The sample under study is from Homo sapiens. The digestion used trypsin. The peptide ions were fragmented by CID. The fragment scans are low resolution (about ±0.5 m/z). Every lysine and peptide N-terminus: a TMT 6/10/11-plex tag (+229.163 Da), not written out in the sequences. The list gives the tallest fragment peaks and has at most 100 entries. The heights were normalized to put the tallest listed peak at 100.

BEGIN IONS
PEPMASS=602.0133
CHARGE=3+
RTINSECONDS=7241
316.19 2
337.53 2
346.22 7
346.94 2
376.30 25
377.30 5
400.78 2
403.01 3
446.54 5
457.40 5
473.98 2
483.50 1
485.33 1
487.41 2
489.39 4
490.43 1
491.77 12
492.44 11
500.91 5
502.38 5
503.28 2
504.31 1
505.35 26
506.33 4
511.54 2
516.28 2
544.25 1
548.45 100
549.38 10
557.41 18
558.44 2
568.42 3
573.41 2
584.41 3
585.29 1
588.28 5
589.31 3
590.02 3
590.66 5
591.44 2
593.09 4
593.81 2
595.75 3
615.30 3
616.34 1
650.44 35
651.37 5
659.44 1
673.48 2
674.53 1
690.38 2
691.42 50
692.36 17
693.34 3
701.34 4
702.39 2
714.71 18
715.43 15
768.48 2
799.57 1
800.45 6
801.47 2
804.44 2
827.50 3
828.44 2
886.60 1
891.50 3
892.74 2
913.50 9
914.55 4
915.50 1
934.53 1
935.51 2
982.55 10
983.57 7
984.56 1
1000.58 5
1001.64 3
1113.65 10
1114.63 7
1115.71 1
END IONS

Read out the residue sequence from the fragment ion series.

Neutral precursor mass: 1803.018 Da, from m/z 602.0133 at charge 3+.

In the y series, reading runs from the C-terminus and begins at water plus a proton (19.018):
y1 376.30: +357.28 = K(+229.16)
y2 505.35: +129.05 = E
y3 691.42: +186.07 = W
y5 891.50: +200.08 = a gap that could be A + E, or C + P, or L/I + S, or T + V
The gap from the last y ion to the whole peptide (MH+) is 912.53, which corresponds to a gap (residues unknown)

b-ion ladder, read starting at the N-terminus, from a single proton (1.007):
b 701.34: +700.33 = a gap that could be K(+229.16) + N, after taking off the terminal +229.16
b 800.45: +99.11 = V
b 913.50: +113.05 = L/I
b 1000.58: +87.08 = S
b 1113.65: +113.07 = L/I
Going from the last b ion to the whole peptide (MH+ minus water): 672.36 = a gap (residues unknown)

What the steps support is [700.33]VLSLWEK; they leave the rest open. Read L as L or I.

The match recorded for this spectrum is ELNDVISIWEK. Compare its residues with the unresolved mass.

700.33: (tmt)-ELND, 700.359 by calculation
Peptide mass: 1803.018 Da (calculated).

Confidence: firm
Annotated peaks: 346.22 is y3^2+, 376.30 is y1, 377.30 is y1 iso1, 457.40 is b6^2+, 487.41 is y2-18, 491.77 is b7-18^2+, 500.91 is b7^2+, 505.35 is y2, 506.33 is y2 iso1, 548.45 is b8-18^2+, 557.41 is b8^2+, 568.42 is b3-18, 650.44 is b9^2+, 691.42 is y3, 692.36 is y3 iso1, 701.34 is b4, 702.39 is b4 iso1, 714.71 is b10^2+ or y10-18^2+, 800.45 is b5, 801.47 is b5 iso1, 891.50 is y5, 913.50 is b6, 914.55 is b6 iso1, 982.55 is b7-18, 1000.58 is b7, 1001.64 is b7 iso1, 1113.65 is b8, 1114.63 is b8 iso1